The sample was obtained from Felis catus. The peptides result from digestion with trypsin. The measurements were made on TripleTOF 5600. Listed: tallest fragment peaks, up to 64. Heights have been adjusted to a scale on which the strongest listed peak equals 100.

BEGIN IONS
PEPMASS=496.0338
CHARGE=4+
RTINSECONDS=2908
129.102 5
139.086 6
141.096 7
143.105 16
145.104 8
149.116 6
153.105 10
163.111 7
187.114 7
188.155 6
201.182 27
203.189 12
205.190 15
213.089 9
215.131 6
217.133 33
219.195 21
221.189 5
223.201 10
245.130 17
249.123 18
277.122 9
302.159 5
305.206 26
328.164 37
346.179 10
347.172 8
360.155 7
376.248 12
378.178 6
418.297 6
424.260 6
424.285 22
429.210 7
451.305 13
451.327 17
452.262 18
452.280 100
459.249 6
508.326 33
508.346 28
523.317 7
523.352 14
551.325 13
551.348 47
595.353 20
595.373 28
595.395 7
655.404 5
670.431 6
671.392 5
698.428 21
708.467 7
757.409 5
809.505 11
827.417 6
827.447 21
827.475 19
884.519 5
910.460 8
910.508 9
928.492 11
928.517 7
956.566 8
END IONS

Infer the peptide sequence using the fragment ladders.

The precursor appears at m/z 496.0338 with charge 4+; its neutral mass is 1980.106 Da.

From the C-terminus, the y series, with water plus one proton (19.018) as its origin:
y1 451.327: +432.309 = K(+304.21)
y2 508.346: +57.019 = G
y3 595.373: +87.027 = S
y4 708.467: +113.094 = L/I
y5 809.505: +101.038 = T
y6 956.566: +147.061 = F
Delta (MH+ - last y): 1024.55 = a gap, not read here

Reading the b ions from the N-terminus, with a proton (1.007) as the start:
b1 452.280: +451.273 = F with the terminal +304.21
b2 551.348: +99.068 = V
b3 698.428: +147.080 = F
b5 928.517: +230.089 = tentatively E + T, or M + V, order unknown

Given the precursor mass, the b ion at 928.517 and the y ion at 956.566 break bonds that are 97.04 apart: P

Reading, N- to C-terminus: [+304.2054]-FVF[230.089]PFTLSGK[+304.2054] (unresolved stretches are given as masses). Each L may be isoleucine.

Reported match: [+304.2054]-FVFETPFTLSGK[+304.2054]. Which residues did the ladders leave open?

ET weighs 230.090, for the gap of 230.089.
The peptide's calculated mass is 1980.118 Da.

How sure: high
Ions assigned: int. TPF-H2O at 328.16 | int. TPF at 346.18 | a_1 at 424.29 | y_1 at 451.33 | b_1 at 452.28 | y_2 at 508.35 | a_2 at 523.35 | b_2 at 551.35 | y_3 at 595.37 | a_3 at 670.43 | b_3 at 698.43 | y_4 at 708.47 | y_5 at 809.51 | b_4 at 827.45 | b_5-H2O at 910.51 | b_5 at 928.52 | y_6 at 956.57